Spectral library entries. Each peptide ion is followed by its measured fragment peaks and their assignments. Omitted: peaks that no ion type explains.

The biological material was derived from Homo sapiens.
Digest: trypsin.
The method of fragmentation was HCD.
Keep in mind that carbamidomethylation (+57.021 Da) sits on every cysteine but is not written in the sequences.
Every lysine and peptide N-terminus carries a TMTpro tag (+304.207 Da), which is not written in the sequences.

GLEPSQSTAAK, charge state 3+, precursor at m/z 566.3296
115.087 1 int AA-CO
143.081 2 int AA
145.097 3 int TA-CO
157.097 4 int PS-CO
161.092 1 int ST-CO
167.081 6 int PS-H2O
171.076 5 int ST-H2O
173.092 2 int TA
185.092 5 int PS
189.087 1 int ST
198.087 4 int SQ-H2O
216.098 3 int SQ
295.140 9 int PSQ-H2O
305.215 3 whole tag
313.151 8 int PSQ
362.237 6 b1
447.326 4 a2
451.322 26 y1
475.321 20 b2
522.358 38 y2
576.369 9 a3
586.354 2 b3-H2O
593.395 20 y3
604.363 100 b3
694.443 9 y4
701.418 2 b4
760.453 3 a5
770.438 12 b5-H2O
781.475 8 y5
788.449 14 b5
888.509 1 a6
898.496 2 b6-H2O
916.508 4 b6
985.530 2 b7-H2O
Estimated probability: 99%